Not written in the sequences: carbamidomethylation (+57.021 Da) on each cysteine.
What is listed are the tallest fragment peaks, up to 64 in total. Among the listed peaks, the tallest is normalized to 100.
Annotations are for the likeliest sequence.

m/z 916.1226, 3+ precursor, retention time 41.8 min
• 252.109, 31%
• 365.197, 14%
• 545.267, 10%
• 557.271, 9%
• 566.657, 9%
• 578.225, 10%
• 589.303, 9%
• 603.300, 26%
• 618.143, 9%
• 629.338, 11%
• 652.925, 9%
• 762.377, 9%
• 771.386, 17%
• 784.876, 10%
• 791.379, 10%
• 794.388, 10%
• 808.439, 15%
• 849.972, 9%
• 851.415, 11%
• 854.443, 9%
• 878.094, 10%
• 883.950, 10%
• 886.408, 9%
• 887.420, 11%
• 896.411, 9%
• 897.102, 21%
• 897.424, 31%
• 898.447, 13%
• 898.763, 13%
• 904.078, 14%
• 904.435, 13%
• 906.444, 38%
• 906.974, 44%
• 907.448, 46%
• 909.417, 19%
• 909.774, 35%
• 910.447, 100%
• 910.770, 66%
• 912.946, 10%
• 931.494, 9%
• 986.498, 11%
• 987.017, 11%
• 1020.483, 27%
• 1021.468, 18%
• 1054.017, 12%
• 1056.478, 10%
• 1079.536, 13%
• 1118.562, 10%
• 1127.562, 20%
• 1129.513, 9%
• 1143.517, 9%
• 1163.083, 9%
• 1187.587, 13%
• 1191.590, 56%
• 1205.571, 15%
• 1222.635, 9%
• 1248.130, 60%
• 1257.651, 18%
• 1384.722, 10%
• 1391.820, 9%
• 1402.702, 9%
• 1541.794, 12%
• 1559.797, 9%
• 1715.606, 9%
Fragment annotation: 910.447: parent-NH3+++; 1248.130: y23++; 1191.590: y22++; 252.109: b2; 603.300: y11++; 1127.562: y20++; 1021.468: b19-NH3++; 771.386: b14++; 1205.571: y11; 365.197: b3; 904.435: b17-NH3++; 1187.587: y11-H2O; 1079.536: b20++; 1541.794: b14; 1054.017: y19++; 986.498: b18++; 1118.562: y20-H2O++; 912.946: b17++; 1163.083: y21++; 762.377: b14-H2O++; 589.303: y5
Rank 1: NHLGAFLIRESESSPGEFSVSVNNR [0.90]
Calculated mass: 2745.3471 Da
Bond coverage: 9 of 24

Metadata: Sample conditions: run type: standard. Ions fragmented via HCD. The peptides are synthetic standards.